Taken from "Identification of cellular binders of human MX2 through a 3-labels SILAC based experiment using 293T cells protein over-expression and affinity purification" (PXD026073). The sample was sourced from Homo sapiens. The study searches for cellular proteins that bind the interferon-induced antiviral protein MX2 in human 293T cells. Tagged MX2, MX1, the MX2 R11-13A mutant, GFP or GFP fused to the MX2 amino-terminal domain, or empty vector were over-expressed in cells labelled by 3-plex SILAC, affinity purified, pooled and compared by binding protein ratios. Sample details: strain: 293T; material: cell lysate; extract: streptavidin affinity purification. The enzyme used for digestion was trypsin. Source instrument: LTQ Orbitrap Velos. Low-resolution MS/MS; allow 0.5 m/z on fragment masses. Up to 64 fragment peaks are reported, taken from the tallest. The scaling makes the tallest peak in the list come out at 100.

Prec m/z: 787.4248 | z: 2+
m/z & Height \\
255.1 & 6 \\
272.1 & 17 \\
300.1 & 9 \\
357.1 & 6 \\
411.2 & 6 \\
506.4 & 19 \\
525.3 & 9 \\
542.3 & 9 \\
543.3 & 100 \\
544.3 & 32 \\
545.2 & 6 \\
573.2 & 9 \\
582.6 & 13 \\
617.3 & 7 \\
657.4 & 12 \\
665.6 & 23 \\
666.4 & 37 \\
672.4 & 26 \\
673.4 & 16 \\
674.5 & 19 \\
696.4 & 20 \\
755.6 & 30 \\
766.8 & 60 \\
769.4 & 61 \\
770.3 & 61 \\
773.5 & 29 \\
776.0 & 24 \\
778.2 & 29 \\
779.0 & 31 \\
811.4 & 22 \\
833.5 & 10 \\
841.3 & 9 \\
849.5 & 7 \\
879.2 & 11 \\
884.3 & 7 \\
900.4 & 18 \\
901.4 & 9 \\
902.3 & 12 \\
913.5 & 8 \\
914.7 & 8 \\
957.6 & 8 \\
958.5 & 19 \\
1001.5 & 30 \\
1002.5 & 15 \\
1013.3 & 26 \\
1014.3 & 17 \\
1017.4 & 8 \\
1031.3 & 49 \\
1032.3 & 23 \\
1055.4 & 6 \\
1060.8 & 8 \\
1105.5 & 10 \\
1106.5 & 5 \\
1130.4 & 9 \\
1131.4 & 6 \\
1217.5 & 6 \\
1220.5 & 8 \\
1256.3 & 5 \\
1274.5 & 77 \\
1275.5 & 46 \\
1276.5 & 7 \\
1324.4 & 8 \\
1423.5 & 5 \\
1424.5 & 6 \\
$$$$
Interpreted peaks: 543.3 is y5+; 672.4 is y6+; 900.4 is y8+; 1001.5 is y9+; 1130.4 is y10+; 1217.5 is y11+; 1274.5 is y12+; 300.1 is b2+; 357.1 is b3+; 573.2 is b5+; 902.3 is b8+; 1031.3 is b9+; 1324.4 is b12+; 525.3 is y5-H2O+; 884.3 is b8-H2O+; 1013.3 is b9-H2O+; 272.1 is a2+; 778.2 is p-H2O++; 544.3 is y5+ iso1; 901.4 is y8+ iso1; 1002.5 is y9+ iso1; 1014.3 is b9-H2O+ iso1; 1032.3 is b9+ iso1; 1131.4 is y10+ iso1; 1275.5 is y12+ iso1
Shortlist:
- WIGSETDLEPPVVK[+4.0251]	0.99
Mods: a SILAC label on K14 | Chemical formula: C72H108[2H]4N16O23 | Mass error: +0.8 ppm | Explained intensity: 47% | Cleavages seen: 8 of 13 | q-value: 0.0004 | Protein match: Protein phosphatase 1 regulatory subunit 12A (PPP1R12A, O14974) | Location: 17-30 | Species: Homo sapiens | Observed mass: 1572.835 Da